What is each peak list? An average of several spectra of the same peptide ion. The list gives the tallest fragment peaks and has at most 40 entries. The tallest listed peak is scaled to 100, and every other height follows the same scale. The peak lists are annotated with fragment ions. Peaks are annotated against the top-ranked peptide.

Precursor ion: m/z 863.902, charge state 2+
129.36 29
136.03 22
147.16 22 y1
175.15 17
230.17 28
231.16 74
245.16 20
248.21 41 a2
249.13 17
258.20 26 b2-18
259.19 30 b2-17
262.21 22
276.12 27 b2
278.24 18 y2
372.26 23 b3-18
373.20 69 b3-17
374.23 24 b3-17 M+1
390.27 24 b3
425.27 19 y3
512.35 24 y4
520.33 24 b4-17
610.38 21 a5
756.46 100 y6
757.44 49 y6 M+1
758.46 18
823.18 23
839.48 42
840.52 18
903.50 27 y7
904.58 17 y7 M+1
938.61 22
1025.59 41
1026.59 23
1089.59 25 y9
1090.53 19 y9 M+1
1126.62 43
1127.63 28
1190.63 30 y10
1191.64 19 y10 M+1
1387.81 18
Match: QFNFTSVM(+15.99)PFSFMK - near certain
Mods: oxidation on M8
Formula: C81H115N17O21S2
Theoretical neutral mass: 1725.7895 Da
Backbone bonds with an ion: 10 of 13
Stretches of unproven order: Q1-F2, S6-V7, P9-F10

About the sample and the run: Organism: Zea mays. Fragmentation = HCD. Fragments were measured at unit resolution, so match them within 0.5 m/z.